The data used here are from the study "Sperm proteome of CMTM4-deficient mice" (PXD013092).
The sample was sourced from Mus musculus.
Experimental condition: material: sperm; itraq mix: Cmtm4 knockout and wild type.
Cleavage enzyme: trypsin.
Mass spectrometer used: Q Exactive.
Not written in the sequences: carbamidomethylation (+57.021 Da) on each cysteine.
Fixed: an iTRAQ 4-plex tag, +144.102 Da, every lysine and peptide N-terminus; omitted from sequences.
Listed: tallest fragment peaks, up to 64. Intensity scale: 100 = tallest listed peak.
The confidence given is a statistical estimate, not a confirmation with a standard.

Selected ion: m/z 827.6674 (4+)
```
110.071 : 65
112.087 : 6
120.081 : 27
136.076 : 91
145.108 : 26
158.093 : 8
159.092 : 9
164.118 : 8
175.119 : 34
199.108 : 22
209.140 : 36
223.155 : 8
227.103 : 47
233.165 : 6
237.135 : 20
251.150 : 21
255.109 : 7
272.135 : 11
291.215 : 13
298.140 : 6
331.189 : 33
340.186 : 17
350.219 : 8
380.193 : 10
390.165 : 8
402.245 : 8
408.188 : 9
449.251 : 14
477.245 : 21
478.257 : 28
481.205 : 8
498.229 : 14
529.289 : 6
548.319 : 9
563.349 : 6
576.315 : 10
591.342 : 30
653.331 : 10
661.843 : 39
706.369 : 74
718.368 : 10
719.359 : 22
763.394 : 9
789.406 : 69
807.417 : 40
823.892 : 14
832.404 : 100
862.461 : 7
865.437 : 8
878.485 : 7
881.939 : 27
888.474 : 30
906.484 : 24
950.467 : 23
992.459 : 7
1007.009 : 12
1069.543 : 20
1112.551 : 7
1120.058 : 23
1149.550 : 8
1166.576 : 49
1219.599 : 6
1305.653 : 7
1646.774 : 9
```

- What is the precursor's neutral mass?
  The m/z less the proton mass (1.00728), all multiplied by 4, is 3306.640 Da.

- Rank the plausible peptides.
  WFLDTVYPELHVPEDRPGFFGMLQNR (confident)

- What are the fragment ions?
  175.119 y1 | 718.368 y6 | 865.437 y7 | 1166.576 y10 | 661.843 y11^2 | 719.359 y12^2 | 832.404 y14^2 | 881.939 y15^2 | 950.467 y16^2 | 1007.009 y17^2 | 331.189 b1 | 478.257 b2 | 591.342 b3 | 706.369 b4 | 807.417 b5 | 906.484 b6 | 1069.543 b7 | 158.093 y1-NH3 | 272.135 y2-NH3 | 1149.550 y10-NH3 | 1305.653 y11-NH3 | 653.331 y11-NH3^2 | 1646.774 y14-NH3 | 823.892 y14-NH3^2 | 789.406 b5-H2O | 888.474 b6-H2O | 563.349 a3 | 878.485 a6 | 199.108 internal PE-CO | 209.140 internal HV-CO | 223.155 internal LH-CO | 227.103 internal PE | 237.135 internal HV | 251.150 internal LH | 340.186 internal PEL | 350.219 internal LHV | 380.193 internal ELH | 390.165 internal YPE | 477.245 internal PELH | 498.229 internal PEDR | 576.315 internal PELHV | 110.071 H immonium | 112.087 R-NH3 immonium | 120.081 F immonium | 136.076 Y immonium | 159.092 W immonium | 145.108 intact tag

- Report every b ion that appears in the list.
  b1, b2, b3, b4, b5, b6 and b7.